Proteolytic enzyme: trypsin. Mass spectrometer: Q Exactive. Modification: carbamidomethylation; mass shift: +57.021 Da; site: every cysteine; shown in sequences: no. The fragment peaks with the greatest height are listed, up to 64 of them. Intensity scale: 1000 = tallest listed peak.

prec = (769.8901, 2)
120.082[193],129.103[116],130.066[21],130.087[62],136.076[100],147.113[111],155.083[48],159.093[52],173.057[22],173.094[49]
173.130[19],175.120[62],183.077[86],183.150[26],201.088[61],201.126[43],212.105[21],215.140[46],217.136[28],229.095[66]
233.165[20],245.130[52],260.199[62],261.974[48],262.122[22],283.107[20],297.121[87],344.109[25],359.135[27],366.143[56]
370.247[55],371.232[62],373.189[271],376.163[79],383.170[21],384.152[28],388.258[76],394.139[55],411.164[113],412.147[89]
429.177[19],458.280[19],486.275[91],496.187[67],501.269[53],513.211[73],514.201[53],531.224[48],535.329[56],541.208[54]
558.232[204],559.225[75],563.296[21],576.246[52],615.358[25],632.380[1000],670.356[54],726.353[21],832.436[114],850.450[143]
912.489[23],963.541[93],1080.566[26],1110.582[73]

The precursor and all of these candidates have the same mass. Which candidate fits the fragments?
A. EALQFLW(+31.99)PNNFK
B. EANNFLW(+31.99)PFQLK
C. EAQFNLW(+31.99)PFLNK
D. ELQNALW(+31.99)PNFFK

B, i.e. EANNFLW(+31.99)PFQLK.

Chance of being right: 90%
Matched peaks: immonium F = 120.082, y1-18 = 129.103, y1-17 = 130.087, y1 = 147.113, immonium W = 159.093, a2 = 173.094, b2-18 = 183.077, b2 = 201.088, int PF-28 = 217.136, int NN = 229.095, int PF = 245.130, y2 = 260.199, int NF = 262.122, b3-18 = 297.121, y3-18 = 370.247, y3-17 = 371.232, int PFQ = 373.189, int NNF = 376.163, y3 = 388.258, b4-18 = 411.164, b4-17 = 412.147, b4 = 429.177, int PFQL = 486.275, y4 = 535.329, b5-18 = 558.232, b5-17 = 559.225, b5 = 576.246, y5-17 = 615.358, y5 = 632.380, y6 = 850.450, y7 = 963.541